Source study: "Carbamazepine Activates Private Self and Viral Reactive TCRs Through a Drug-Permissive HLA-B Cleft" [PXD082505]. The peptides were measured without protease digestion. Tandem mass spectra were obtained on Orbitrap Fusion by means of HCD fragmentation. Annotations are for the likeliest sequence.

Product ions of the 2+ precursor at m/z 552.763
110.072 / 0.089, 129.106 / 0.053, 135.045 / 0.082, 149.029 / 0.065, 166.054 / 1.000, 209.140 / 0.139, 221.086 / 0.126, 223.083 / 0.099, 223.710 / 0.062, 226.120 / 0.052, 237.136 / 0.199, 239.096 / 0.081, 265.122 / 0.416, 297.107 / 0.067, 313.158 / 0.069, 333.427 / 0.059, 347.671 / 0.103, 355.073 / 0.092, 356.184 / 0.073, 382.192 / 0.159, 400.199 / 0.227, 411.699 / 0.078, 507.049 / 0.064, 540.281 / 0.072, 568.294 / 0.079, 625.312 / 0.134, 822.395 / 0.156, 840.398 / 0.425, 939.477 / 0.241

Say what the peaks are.
166.054 [y1+] | 265.122 [y2+] | 237.136 [b2+] | 400.199 [b3+] | 568.294 [b5+] | 625.312 [b6+] | 313.158 [b6++] | 840.398 [b8+] | 939.477 [b9+] | 382.192 [b3-H2O+] | 347.671 [b7-H2O++] | 822.395 [b8-H2O+] | 411.699 [b8-H2O++] | 209.140 [a2+] | 226.120 [internal-PAG] | 540.281 [internal-PAGSQV] | 110.072 [imm(H)]

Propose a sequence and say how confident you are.
HVYPAGSQVM(ox)
Confidence: confident
Other candidates: none close

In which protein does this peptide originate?
Eukaryotic translation initiation factor 4 gamma 1 (EIF4G1, Q04637), residues 79 to 88.

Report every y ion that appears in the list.
y1 and y2.

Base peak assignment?
The m/z 166.054 peak is y1+, meaning the last residue (M), charge 1+.

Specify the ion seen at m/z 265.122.
The peak at m/z 265.122 comes from y2+, that is, the last 2 residues (VM), charge 1+.